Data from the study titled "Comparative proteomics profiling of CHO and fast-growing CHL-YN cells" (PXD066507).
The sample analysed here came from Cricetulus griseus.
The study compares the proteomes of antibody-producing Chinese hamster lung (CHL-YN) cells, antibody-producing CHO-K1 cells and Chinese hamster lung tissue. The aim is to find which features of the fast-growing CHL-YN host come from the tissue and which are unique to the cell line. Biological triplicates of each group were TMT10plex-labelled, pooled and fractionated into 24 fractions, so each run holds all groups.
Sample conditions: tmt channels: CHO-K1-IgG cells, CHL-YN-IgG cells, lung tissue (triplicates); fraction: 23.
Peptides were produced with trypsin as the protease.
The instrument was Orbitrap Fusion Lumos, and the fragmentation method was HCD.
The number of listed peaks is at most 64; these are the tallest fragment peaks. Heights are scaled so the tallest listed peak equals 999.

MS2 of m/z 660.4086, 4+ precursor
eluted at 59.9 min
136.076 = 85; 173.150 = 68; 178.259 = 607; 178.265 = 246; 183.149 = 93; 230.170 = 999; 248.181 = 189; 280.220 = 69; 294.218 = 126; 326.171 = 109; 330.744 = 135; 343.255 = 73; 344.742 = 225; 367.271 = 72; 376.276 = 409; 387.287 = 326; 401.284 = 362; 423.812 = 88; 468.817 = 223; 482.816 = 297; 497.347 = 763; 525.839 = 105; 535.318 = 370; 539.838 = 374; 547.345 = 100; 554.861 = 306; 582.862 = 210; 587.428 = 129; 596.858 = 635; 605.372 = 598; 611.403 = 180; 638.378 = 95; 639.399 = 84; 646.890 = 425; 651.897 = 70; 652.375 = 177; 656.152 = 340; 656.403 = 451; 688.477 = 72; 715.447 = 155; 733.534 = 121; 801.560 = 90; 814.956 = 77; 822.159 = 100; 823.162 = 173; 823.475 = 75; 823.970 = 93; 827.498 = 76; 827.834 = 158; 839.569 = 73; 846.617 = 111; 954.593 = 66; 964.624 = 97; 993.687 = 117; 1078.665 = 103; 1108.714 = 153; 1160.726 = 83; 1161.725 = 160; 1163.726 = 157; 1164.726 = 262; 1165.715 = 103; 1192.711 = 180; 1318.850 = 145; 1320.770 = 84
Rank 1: (tmt)-K(tmt)TLYNNQPIDFLK(tmt)K(tmt) (confident)
PTMs: a TMT 6/10/11-plex tag on the N-terminus, a TMT 6/10/11-plex tag on K1, a TMT 6/10/11-plex tag on K13 and a TMT 6/10/11-plex tag on K14 | Theoretical neutral mass: 2637.6029 Da | Mass error: +0.9 ppm | Matched intensity: 59% | Cleavages seen: 13 of 13
Fragment matches: 376.28 = y1+, 733.53 = y2+, 367.27 = y2++, 846.62 = y3+, 423.81 = y3++, 993.69 = y4+, 497.35 = y4++, 1108.71 = y5+, 554.86 = y5++, 611.40 = y6++, 1318.85 = y7+, 587.43 = b1+, 294.22 = b1++, 688.48 = b2+, 344.74 = b2++, 801.56 = b3+, 401.28 = b3++, 964.62 = b4+, 482.82 = b4++, 1078.67 = b5+, 539.84 = b5++, 1192.71 = b6+, 596.86 = b6++, 1320.77 = b7+, 823.48 = b10++, 715.45 = y8-NH3++, 652.38 = b7-NH3++, 814.96 = b10-NH3++, 656.15 = precursor-NH3++++, 326.17 = internal PID, 136.08 = imm Y, 230.17 = tag ion, 656.40 = precursor-NH3++++ M+1, 823.97 = b10++ M+1